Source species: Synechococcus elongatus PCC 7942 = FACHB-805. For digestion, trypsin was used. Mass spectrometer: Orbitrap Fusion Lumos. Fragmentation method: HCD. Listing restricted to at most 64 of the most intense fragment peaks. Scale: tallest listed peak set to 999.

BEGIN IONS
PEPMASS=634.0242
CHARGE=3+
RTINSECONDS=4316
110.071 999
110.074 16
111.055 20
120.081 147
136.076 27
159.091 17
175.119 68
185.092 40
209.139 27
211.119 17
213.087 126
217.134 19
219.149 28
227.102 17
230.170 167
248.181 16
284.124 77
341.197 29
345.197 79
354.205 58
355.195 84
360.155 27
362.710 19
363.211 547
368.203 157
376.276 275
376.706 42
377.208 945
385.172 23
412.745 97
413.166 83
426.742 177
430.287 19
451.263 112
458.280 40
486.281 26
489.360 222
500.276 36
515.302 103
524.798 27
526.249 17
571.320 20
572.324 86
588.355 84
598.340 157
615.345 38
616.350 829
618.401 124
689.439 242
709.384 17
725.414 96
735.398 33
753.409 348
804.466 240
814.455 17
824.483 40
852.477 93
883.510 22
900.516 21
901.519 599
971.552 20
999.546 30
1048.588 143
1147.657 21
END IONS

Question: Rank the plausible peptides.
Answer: [+229.1629]-DIGTHVFPDAELK[+229.1629] (confident, 99%)

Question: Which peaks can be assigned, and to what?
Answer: 376.28 is y1 | 489.36 is y2 | 618.40 is y3 | 689.44 is y4 | 804.47 is y5 | 901.52 is y6 | 451.26 is y6++ | 1048.59 is y7 | 524.80 is y7++ | 1147.66 is y8 | 345.20 is b1 | 458.28 is b2 | 515.30 is b3 | 616.35 is b4 | 753.41 is b5 | 377.21 is b5++ | 852.48 is b6 | 426.74 is b6++ | 999.55 is b7 | 500.28 is b7++ | 883.51 is y6-H2O | 598.34 is b4-H2O | 735.40 is b5-H2O | 368.20 is b5-H2O++ | 430.29 is a2 | 588.36 is a4 | 725.41 is a5 | 824.48 is a6 | 971.55 is a7 | 185.09 is PD-CO internal | 213.09 is PD internal | 284.12 is PDA internal | 360.16 is FPD internal | 413.17 is PDAE internal | 526.25 is PDAEL internal | 110.07 is Imm-H | 120.08 is Imm-F | 230.17 is cleaved tag

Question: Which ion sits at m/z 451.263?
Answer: m/z 451.263 is labelled y6++, which refers to the last 6 residues (PDAELK), charge 2+.

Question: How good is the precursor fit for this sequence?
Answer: Error in ppm: 0.0 (calculated m/z 634.0242).

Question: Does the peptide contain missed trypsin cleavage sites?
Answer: None were missed.

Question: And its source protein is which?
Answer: Bifunctional pantoate ligase/cytidylate kinase (panC/cmk, Q31P38), residues 415 to 427.